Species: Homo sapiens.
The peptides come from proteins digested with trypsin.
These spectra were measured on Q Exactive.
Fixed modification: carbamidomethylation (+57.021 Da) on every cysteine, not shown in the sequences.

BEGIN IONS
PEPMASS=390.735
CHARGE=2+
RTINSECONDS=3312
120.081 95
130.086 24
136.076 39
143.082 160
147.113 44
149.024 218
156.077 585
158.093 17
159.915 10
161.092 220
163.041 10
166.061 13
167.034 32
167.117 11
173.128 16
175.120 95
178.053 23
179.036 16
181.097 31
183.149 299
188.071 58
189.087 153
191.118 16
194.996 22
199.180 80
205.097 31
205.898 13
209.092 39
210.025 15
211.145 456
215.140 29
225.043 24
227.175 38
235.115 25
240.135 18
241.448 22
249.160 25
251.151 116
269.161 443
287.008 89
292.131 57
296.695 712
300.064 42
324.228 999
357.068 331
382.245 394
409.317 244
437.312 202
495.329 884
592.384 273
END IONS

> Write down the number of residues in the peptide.
Residues: 7.

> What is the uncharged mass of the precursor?
Multiplying (m/z − 1.00728) by 2 gives a neutral mass of 779.455 Da.

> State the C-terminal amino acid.
Histidine (H)

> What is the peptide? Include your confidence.
1) STPLLIH: almost certain

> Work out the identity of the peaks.
156.077: y1
161.092: a2
183.149: internal-PL-CO
189.087: b2
199.180: internal-LL-CO
211.145: internal-PL
227.175: internal-LL
251.151: y2-H2O
269.161: y2
296.695: y5 2+
324.228: internal-PLL
382.245: y3
437.312: internal-PLLI
495.329: y4
592.384: y5

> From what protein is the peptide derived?
Receptor-type tyrosine-protein phosphatase C (PTPRC, P08575), residues 1162 to 1168.

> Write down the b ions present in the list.
b2.